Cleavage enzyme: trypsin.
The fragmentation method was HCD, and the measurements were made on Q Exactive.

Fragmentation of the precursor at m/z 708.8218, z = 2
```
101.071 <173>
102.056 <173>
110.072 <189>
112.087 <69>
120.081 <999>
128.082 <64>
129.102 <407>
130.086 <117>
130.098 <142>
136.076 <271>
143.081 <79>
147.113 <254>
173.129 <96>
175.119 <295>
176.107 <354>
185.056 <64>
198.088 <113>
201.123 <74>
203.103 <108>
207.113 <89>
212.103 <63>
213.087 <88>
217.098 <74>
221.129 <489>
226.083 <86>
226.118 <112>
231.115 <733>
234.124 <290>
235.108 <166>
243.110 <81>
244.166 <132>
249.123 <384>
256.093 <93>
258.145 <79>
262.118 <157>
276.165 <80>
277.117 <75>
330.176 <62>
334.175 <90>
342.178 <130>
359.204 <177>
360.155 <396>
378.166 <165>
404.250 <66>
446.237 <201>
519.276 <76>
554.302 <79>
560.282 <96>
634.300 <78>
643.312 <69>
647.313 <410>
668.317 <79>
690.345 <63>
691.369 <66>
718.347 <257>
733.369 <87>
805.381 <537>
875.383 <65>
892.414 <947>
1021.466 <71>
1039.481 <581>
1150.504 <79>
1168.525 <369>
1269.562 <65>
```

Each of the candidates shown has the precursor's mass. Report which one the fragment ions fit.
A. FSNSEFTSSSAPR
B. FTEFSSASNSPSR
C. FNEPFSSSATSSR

FTEFSSASNSPSR, labeled B. The counts of b and y ions that match are 3 for A, 13 for B and 3 for C.

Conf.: very strong
Annotated peaks: 120.08 -> imm F, 892.41 -> y9, 231.12 -> b2-H2O, 1039.48 -> y10, 805.38 -> y8, 221.13 -> a2, 647.31 -> y6, 360.16 -> b3-H2O, 249.12 -> b2, 1168.53 -> y11, 175.12 -> y1, 718.35 -> y7, 446.24 -> y4, 359.20 -> y3, 102.06 -> imm E, 235.11 -> int. FS, 378.17 -> b3, 342.18 -> y3-NH3, 560.28 -> y5, 207.11 -> int. FS-CO, 1150.50 -> y11-H2O, 277.12 -> int. EF, 217.10 -> int. FS-H2O, 1021.47 -> y10-H2O, 112.09 -> imm R-NH3, 875.38 -> y9-NH3, 1269.56 -> y12